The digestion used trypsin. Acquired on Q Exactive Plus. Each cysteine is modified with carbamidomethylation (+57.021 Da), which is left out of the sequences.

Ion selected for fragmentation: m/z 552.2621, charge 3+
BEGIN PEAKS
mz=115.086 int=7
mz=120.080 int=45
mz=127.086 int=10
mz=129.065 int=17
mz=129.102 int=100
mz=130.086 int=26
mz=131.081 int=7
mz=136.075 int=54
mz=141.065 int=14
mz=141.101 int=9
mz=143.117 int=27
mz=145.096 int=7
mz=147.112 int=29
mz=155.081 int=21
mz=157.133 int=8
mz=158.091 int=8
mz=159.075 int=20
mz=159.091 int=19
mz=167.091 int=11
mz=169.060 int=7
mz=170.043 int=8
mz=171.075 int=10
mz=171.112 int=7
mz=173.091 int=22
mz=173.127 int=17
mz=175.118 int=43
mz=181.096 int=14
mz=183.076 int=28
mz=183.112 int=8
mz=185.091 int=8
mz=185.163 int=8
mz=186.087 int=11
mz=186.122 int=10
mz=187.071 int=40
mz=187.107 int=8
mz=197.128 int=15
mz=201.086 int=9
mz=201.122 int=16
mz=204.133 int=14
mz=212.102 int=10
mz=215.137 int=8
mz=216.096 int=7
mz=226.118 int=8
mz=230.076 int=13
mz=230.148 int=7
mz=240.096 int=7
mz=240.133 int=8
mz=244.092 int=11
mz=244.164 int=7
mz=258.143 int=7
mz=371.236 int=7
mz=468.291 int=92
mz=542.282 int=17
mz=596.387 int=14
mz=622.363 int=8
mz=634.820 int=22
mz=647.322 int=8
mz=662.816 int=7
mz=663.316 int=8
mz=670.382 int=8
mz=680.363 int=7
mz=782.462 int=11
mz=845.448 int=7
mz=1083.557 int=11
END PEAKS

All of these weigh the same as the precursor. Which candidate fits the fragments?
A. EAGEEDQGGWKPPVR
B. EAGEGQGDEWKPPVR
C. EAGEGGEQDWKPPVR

B, namely EAGEGQGDEWKPPVR.

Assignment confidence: fairly confident
Peak assignments: 468.291 -> y4 | 175.118 -> y1 | 183.076 -> b2-18 | 173.091 -> a2 | 634.820 -> y11(2+) | 159.091 -> imm. W | 542.282 -> y9(2+) | 596.387 -> y5 | 244.092 -> GEG internal | 1083.557 -> y9 | 782.462 -> y6 | 186.122 -> y3(2+) | 201.086 -> b2 | 158.091 -> y1-17 | 240.096 -> b3-18 | 371.236 -> y3